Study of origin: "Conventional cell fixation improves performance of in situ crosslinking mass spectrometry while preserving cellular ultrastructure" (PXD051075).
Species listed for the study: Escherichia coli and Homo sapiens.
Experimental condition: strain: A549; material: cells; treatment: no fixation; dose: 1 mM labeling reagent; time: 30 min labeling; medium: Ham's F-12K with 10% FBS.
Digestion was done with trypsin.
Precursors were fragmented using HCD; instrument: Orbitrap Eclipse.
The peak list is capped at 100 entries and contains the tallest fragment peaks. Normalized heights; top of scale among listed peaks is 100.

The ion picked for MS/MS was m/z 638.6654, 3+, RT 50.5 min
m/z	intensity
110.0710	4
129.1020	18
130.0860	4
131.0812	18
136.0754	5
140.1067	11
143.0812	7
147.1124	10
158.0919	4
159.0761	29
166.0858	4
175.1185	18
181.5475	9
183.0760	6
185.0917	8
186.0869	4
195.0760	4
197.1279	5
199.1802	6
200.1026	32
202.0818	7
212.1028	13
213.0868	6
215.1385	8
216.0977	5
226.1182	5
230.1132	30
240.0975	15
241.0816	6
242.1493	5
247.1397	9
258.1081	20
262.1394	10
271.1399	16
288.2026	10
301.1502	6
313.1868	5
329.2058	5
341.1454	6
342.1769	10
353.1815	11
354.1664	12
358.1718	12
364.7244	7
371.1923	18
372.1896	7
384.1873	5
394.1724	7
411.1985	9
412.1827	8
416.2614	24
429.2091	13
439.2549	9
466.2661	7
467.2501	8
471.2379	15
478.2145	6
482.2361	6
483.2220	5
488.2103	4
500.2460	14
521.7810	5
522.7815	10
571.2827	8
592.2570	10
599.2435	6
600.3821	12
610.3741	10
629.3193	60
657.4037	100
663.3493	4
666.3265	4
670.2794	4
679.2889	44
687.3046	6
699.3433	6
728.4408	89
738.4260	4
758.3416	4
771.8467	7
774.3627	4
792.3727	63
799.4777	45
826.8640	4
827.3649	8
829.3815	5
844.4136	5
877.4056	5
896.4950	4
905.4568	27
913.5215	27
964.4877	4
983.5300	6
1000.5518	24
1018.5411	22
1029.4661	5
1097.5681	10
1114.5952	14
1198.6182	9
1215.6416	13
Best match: SAAQAAAQTNSNAAGK[Propionyl]QLR
Estimated confidence: 90%
Lower-ranked matches: none
Calculated mass: 1912.9715 Da | Mass error: +1.5 ppm | Share of listed intensity explained: 56% | Cleavages seen: 17 of 18 | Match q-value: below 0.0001 | Measured neutral mass: 1912.974 Da | Order not fixed by the main ion series: S1-A2
Labelled peaks:
mz,ion
131.0812,a2
143.0812,int. AA
158.0919,y1-17
159.0761,b2
175.1185,y1
186.0869,int. NA
200.1026,int. AQ
202.0818,int. NS
212.1028,b3-18
216.0977,int. TN
230.1132,b3
242.1493,int. GK[Propionyl]
271.1399,int. AAQ
288.2026,y2
301.1502,int. AQT
313.1868,int. K[Propionyl]Q
329.2058,y5^2
341.1454,b4-17
342.1769,int. AAQA
358.1718,b4
364.7244,y6^2
372.1896,int. AAQT
411.1985,b5-18
412.1827,b5-17
416.2614,y3
429.2091,b5
482.2361,b6-18
483.2220,b6-17
500.2460,b6
571.2827,b7
600.3821,y4
657.4037,y5
663.3493,y12-18^2
699.3433,b8
728.4408,y6
799.4777,y7
896.4950,y8-17
905.4568,y18-17^2
913.5215,y8
983.5300,y9-17
1000.5518,y9
1097.5681,y10-17
1114.5952,y10
1198.6182,y11-17
1215.6416,y11